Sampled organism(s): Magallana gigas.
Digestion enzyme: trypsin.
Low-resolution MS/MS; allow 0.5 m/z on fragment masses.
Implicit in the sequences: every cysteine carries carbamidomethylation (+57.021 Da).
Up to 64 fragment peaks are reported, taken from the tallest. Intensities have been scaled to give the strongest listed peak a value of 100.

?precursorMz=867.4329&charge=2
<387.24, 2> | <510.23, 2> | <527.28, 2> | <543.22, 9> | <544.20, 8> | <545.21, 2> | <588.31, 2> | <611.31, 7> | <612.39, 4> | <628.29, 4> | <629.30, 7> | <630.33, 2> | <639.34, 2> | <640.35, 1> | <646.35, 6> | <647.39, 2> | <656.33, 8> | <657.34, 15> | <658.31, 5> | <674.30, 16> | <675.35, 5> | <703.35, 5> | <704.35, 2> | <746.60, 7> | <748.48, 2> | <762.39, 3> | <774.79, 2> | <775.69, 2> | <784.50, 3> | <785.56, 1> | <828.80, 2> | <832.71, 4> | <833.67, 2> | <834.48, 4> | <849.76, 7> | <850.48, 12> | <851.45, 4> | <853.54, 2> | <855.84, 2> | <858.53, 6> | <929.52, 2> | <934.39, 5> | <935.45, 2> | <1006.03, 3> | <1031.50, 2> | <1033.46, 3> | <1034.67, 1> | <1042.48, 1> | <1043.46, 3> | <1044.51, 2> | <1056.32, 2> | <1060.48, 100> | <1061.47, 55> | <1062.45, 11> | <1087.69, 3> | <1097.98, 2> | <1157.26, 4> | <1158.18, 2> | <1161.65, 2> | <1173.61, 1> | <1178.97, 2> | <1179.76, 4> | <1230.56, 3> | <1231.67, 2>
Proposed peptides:
#1 ELFNGIPIFDQNGNR (0.99)
PTMs: none | Elemental formula: C77H116N22O24 | Theoretical neutral mass: 1732.8533 Da | Share of listed intensity explained: 63% | Cleavages seen: 5 of 14
Peak identities: [(543.22, "b5-H2O"), (588.31, "y5"), (646.35, "a6"), (656.33, "b6-H2O"), (657.34, "b6-NH3"), (658.31, "b6-NH3 isotope"), (674.30, "b6"), (675.35, "b6 isotope"), (703.35, "y6"), (704.35, "y6 isotope"), (850.48, "y7"), (851.45, "y7 isotope"), (1043.46, "y9-NH3"), (1044.51, "y9-NH3 isotope"), (1060.48, "y9"), (1061.47, "y9 isotope"), (1230.56, "y11"), (1231.67, "y11 isotope")]